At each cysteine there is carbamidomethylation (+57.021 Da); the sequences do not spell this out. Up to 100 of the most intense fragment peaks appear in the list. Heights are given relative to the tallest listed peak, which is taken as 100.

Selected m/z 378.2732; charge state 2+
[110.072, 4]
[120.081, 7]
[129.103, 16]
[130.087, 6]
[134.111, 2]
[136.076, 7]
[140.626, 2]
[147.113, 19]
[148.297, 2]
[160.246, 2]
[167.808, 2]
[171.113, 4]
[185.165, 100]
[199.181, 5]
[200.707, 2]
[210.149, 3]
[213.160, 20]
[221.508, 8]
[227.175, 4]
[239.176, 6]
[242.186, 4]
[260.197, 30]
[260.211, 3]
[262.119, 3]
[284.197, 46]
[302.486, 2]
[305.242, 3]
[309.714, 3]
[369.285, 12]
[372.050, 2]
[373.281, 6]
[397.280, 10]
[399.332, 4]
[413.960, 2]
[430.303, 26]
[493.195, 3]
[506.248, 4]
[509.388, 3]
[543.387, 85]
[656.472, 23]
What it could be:
1) VILGLLK: 99%
Mods: none | Calculated mass: 754.5317 Da | Mass error: +0.2 ppm | Bonds covered: 6 of 6 | Termini: one end was not made by the enzyme | Order not shown by the fragments: none
Marked peaks: y1-H2O (129.103); y1-NH3 (130.087); y1 (147.113); internal LG (171.113); a2 (185.165); internal IL-CO (199.181); b2 (213.160); internal IL (227.175); y2-H2O (242.186); y2 (260.197); internal ILG (284.197); y3 (373.281); internal ILGL (397.280); y4 (430.303); y5 (543.387); y6 (656.472)

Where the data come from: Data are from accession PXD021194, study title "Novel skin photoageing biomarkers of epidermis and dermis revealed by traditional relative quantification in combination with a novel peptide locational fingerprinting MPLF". The sample is from Homo sapiens. Digestion: trypsin. Acquisition instrument: Q Exactive.